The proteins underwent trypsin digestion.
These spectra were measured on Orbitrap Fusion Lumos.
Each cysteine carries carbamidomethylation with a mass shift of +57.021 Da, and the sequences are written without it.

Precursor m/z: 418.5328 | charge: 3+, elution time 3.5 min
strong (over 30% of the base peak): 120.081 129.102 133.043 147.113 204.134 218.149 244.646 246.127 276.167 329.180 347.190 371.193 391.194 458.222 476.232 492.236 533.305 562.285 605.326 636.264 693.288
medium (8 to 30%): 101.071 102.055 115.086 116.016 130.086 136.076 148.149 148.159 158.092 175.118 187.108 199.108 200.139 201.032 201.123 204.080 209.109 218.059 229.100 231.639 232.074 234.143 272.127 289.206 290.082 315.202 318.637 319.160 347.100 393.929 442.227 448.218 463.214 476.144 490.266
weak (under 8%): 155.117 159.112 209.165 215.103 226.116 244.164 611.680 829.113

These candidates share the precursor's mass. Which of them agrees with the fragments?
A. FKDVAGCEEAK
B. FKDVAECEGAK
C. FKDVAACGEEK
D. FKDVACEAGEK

Option: A; peptide: FKDVAGCEEAK.

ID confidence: 0.99
What each peak is: 102.055 = imm E | 120.081 = imm F | 129.102 = y1-H2O | 130.086 = y1-NH3 | 133.043 = imm C(cam) | 147.113 = y1 | 187.108 = int DV-CO | 200.139 = y2-H2O | 201.123 = y2-NH3 | 215.103 = int DV | 218.059 = int GC | 218.149 = y2 | 276.167 = b2 | 290.082 = int CE | 318.637 = y5^2 | 329.180 = y3-H2O | 347.100 = int GCE | 347.190 = y3 | 391.194 = b3 | 458.222 = y4-H2O | 476.144 = int GCEE | 476.232 = y4 | 490.266 = b4 | 636.264 = y5 | 693.288 = y6